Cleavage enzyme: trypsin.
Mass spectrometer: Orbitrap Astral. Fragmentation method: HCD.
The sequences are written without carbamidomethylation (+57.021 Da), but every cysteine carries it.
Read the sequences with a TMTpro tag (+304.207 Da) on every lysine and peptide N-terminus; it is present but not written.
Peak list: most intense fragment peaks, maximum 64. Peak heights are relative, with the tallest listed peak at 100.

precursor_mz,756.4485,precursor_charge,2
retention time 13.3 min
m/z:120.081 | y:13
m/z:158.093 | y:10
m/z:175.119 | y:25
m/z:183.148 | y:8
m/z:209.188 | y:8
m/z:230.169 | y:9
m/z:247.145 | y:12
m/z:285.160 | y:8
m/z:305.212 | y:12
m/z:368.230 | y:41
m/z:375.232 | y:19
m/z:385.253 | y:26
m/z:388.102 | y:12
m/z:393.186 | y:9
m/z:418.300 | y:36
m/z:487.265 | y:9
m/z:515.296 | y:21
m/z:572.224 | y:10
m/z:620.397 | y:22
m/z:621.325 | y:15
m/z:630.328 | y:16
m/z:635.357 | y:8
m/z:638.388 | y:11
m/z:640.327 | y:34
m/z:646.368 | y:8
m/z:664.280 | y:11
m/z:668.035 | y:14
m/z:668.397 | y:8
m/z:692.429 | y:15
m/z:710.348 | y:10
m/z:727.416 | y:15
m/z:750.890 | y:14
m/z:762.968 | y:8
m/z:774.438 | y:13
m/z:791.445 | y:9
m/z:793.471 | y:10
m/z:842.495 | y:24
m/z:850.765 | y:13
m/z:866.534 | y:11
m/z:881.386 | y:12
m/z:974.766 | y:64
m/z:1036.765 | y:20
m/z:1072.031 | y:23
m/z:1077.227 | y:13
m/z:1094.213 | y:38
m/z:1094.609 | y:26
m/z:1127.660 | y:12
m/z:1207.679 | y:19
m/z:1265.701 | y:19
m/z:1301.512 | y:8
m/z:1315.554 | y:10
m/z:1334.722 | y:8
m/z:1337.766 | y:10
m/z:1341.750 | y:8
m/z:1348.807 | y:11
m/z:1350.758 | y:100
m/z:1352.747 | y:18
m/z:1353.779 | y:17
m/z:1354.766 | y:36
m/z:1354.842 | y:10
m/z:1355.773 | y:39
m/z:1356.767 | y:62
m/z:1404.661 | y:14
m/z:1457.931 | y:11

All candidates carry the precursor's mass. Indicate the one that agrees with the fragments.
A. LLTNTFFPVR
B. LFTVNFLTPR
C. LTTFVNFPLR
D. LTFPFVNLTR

C
The counts of b and y ions that match are 4 for A, 4 for B, 9 for C and 4 for D.

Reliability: 0.98
Matched peaks: 120.081 imm F, 158.093 y1-NH3, 175.119 y1, 368.230 y3-NH3, 385.253 y3, 418.300 b1, 515.296 y4-NH3, 620.397 b3, 646.368 y5, 866.534 b5, 1094.609 y9, 1127.660 b7, 1207.679 b8-NH3, 1337.766 b9